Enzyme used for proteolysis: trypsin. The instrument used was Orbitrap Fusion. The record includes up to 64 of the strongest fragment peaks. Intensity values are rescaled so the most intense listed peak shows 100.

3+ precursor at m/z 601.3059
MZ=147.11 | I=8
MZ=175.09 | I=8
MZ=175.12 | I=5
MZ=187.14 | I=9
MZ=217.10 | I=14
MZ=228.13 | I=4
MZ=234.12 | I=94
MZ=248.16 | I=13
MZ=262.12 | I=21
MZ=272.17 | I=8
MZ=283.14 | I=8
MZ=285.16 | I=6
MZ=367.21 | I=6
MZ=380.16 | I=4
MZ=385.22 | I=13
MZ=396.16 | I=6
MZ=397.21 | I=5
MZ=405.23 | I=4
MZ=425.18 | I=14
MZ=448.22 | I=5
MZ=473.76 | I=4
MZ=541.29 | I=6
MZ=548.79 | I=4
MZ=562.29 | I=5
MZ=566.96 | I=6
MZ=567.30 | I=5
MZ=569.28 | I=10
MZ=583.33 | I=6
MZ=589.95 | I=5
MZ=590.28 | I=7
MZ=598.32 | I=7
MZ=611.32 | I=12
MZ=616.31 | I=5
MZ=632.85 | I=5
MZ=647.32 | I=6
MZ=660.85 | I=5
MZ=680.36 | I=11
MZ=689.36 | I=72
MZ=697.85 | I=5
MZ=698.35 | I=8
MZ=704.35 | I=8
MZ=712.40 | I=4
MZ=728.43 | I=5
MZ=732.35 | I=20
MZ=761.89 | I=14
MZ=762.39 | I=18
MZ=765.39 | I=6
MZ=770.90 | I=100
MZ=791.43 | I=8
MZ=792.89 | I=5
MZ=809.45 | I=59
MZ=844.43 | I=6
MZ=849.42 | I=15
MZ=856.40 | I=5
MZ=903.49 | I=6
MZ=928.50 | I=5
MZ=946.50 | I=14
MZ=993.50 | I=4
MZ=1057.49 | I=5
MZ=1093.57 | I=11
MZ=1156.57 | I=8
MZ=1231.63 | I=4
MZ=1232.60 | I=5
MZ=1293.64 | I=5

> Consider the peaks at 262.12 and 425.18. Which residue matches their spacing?
The step is 163.06; tyrosine (Y) has residue mass 163.06 and matches it.

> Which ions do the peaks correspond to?
147.11  y1 +K
248.16  y2 +T
385.22  y3 +H
712.40  y6 +EVV
809.45  y7 +P
405.23  y7++
946.50  y8 +H
473.76  y8++
1093.57  y9 +F
611.32  y10++ +Q
660.85  y11++ +V
689.36  y12++ +G
770.90  y13++ +Y
844.43  y14++ +F
262.12  b2 +NF
425.18  b3 +Y
856.40  b7
367.21  y3-H2O
791.43  y7-H2O
928.50  y8-H2O
680.36  y12-H2O++
761.89  y13-H2O++
762.39  y13-NH3++
234.12  a2
228.13  VQ internal
285.16  GVQ internal
448.22  YGVQ internal

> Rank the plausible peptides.
NFYGVQFHPEVVHTK
Probability: 99%

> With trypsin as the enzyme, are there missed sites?
None present.

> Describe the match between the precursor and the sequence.
The theoretical value, m/z 601.3055, yields a relative error of +0.6 ppm.

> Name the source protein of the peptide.
GMP synthase [glutamine-hydrolyzing] (guaA, C0D6D3, [Clostridium] asparagiforme), residues 162 to 176 (shared; other genes: 1).

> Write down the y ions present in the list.
y1, y2, y3, y6, y7, y8, y9, y10, y11, y12, y13 and y14.